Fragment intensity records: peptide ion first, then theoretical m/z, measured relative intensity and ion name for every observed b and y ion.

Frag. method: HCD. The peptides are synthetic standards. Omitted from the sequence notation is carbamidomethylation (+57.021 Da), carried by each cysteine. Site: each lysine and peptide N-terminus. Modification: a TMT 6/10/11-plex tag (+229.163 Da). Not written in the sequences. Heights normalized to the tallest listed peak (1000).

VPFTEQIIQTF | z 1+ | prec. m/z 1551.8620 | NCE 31
<pre>
mz 166.086 intensity 10 [y(1)]
mz 329.239 intensity 500 [b(1)]
mz 426.291 intensity 30 [b(2)]
mz 573.360 intensity 120 [b(3)]
mz 674.407 intensity 130 [b(4)]
mz 803.450 intensity 360 [b(5)]
mz 931.509 intensity 1000 [b(6)]
mz 1044.593 intensity 820 [b(7)]
mz 1157.677 intensity 480 [b(8)]
mz 1223.631 intensity 60 [y(10)]
mz 1285.735 intensity 260 [b(9)]
mz 1386.783 intensity 90 [b(10)]
</pre>

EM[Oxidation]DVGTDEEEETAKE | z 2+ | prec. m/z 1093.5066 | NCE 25
<pre>
mz 359.213 intensity 160 [b(1)]
mz 505.318 intensity 170 [y(2)]
mz 506.248 intensity 60 [b(2)]
mz 576.355 intensity 120 [y(3)]
mz 621.275 intensity 1000 [b(3)]
mz 677.403 intensity 240 [y(4)]
mz 720.344 intensity 290 [b(4)]
mz 777.365 intensity 60 [b(5)]
mz 806.446 intensity 120 [y(5)]
mz 878.413 intensity 70 [b(6)]
mz 935.488 intensity 130 [y(6)]
mz 993.440 intensity 540 [b(7)]
mz 1019.980 intensity 970 [b(14)++]
mz 1064.531 intensity 130 [y(7)]
mz 1122.482 intensity 110 [b(8)]
mz 1193.573 intensity 510 [y(8)]
mz 1308.600 intensity 40 [y(9)]
mz 1466.670 intensity 110 [y(11)]
mz 1509.610 intensity 50 [b(11)]
mz 1565.738 intensity 150 [y(12)]
</pre>

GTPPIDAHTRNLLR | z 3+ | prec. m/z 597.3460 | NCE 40
<pre>
mz 175.119 intensity 1000 [y(1)]
mz 287.192 intensity 130 [b(1)]
mz 288.203 intensity 60 [y(2)]
mz 386.743 intensity 30 [y(6)++]
mz 388.239 intensity 580 [b(2)]
mz 401.287 intensity 30 [y(3)]
mz 455.272 intensity 40 [y(7)++]
mz 485.292 intensity 40 [b(3)]
mz 490.791 intensity 690 [y(8)++]
mz 509.780 intensity 20 [b(8)++]
mz 515.330 intensity 60 [y(4)]
mz 560.303 intensity 20 [b(9)++]
mz 638.354 intensity 20 [b(10)++]
mz 653.373 intensity 50 [y(11)++]
mz 695.375 intensity 50 [b(11)++]
mz 701.899 intensity 170 [y(12)++]
mz 751.917 intensity 70 [b(12)++]
mz 752.423 intensity 40 [y(13)++]
mz 810.456 intensity 270 [b(6)]
mz 881.493 intensity 60 [b(7)]
mz 980.575 intensity 30 [y(8)]
</pre>

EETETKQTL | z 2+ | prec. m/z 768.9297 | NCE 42
<pre>
mz 359.213 intensity 1000 [b(1)]
mz 488.255 intensity 930 [b(2)]
mz 588.829 intensity 340 [b(6)++]
mz 589.303 intensity 520 [b(3)]
mz 652.859 intensity 320 [b(7)++]
mz 703.382 intensity 130 [b(8)++]
mz 718.346 intensity 960 [b(4)]
mz 718.466 intensity 270 [y(4)]
mz 819.393 intensity 290 [b(5)]
mz 819.514 intensity 290 [y(5)]
mz 948.556 intensity 170 [y(6)]
mz 1049.604 intensity 170 [y(7)]
mz 1178.647 intensity 190 [y(8)]
</pre>

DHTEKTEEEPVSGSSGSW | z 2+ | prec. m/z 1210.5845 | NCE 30
<pre>
mz 345.197 intensity 420 [b(1)]
mz 482.256 intensity 80 [b(2)]
mz 667.268 intensity 250 [y(7)]
mz 712.346 intensity 70 [b(4)]
mz 779.393 intensity 590 [b(9)++]
mz 827.920 intensity 240 [b(10)++]
mz 863.389 intensity 810 [y(9)]
mz 877.454 intensity 1000 [b(11)++]
mz 920.970 intensity 410 [b(12)++]
mz 949.481 intensity 240 [b(13)++]
mz 992.432 intensity 110 [y(10)]
mz 992.997 intensity 390 [b(14)++]
mz 1036.513 intensity 260 [b(15)++]
mz 1065.024 intensity 250 [b(16)++]
mz 1108.540 intensity 710 [b(17)++]
mz 1299.694 intensity 90 [b(7)]
mz 1428.737 intensity 150 [b(8)]
mz 1557.780 intensity 550 [b(9)]
mz 1753.901 intensity 90 [b(11)]
</pre>

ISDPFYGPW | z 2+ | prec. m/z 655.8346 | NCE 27
<pre>
mz 205.097 intensity 60 [y(1)]
mz 302.150 intensity 1000 [y(2)]
mz 343.254 intensity 40 [b(1)]
mz 359.171 intensity 490 [y(3)]
mz 430.286 intensity 20 [b(2)]
mz 522.235 intensity 80 [y(4)]
mz 545.313 intensity 440 [b(3)]
mz 642.366 intensity 70 [b(4)]
mz 766.356 intensity 20 [y(6)]
mz 789.434 intensity 560 [b(5)]
mz 952.498 intensity 670 [b(6)]
mz 1009.519 intensity 850 [b(7)]
</pre>